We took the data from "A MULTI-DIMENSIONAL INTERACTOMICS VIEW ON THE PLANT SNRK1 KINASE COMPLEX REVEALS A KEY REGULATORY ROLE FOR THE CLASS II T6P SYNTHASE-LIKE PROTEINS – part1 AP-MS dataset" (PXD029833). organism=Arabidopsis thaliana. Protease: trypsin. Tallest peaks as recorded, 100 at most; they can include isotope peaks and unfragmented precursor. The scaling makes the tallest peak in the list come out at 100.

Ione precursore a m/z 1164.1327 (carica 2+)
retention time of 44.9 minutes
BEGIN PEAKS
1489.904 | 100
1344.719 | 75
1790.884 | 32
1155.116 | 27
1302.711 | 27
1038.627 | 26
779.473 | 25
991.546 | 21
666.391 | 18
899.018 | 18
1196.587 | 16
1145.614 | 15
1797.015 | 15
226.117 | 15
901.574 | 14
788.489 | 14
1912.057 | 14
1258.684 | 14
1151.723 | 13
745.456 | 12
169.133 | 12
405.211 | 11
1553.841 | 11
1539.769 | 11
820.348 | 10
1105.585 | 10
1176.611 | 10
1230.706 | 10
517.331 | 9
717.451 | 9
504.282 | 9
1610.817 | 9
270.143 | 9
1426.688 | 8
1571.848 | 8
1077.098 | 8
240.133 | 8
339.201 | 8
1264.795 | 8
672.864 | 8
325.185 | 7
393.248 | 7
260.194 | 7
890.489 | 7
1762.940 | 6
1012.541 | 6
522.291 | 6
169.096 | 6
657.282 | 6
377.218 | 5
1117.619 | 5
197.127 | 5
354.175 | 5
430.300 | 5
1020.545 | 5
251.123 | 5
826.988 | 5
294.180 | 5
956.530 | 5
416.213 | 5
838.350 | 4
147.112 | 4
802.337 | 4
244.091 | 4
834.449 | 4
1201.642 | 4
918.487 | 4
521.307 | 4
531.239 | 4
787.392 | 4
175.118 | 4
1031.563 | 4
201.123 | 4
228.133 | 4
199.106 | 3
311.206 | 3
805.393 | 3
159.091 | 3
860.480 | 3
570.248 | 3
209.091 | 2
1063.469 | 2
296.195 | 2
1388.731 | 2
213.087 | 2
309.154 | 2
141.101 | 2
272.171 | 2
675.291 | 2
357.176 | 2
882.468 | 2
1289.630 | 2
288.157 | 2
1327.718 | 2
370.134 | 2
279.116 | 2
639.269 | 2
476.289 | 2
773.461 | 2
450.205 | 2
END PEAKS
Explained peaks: 147.11 is y1 +K, 260.19 is y2 +L, 430.30 is y4 +GI, 517.33 is y5 +S, 717.45 is y7 +SL, 788.49 is y8 +A, 901.57 is y9 +L, 1038.63 is y10 +H, 1151.72 is y11 +L, 1264.80 is y12 +L, 1489.90 is y14 +PQ, 745.46 is y14 2+, 826.99 is y15 2+ +Y, 1797.02 is y17 +GS, 899.02 is y17 2+, 1912.06 is y18 +D, 956.53 is y18 2+, 1020.55 is y19 2+ +Q, 1077.10 is y20 2+ +L, 288.16 is b3 +SSL, 416.21 is b4 +Q, 531.24 is b5 +D, 675.29 is b7 +GS, 838.35 is b8 +Y, 1063.47 is b10 +PQ, 1289.63 is b12 +LL, 1426.69 is b13 +H, 1539.77 is b14 +L, 1610.82 is b15 +A, 890.49 is y17-NH3 2+, 270.14 is b3-H2O, 570.25 is b6-H2O, 657.28 is b7-H2O, 820.35 is b8-H2O, 1155.12 is precursor-H2O 2+, 201.12 is int(SL), 226.12 is int(PQ), 244.09 is int(QD), 339.20 is int(PQL), 357.18 is int(LQD)
Top hit: SSLQDGSYPQLLHLASLSGILK
Assignment confidence: 99%
Mods: none
Chemical formula: C104H171N27O33
Monoisotopic mass: 2326.2533 Da
Backbone bonds with an ion: 16 of 21
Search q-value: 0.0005
Order not fixed by the main ion series: G6-S7, P9-Q10, S16-L17, G19-I20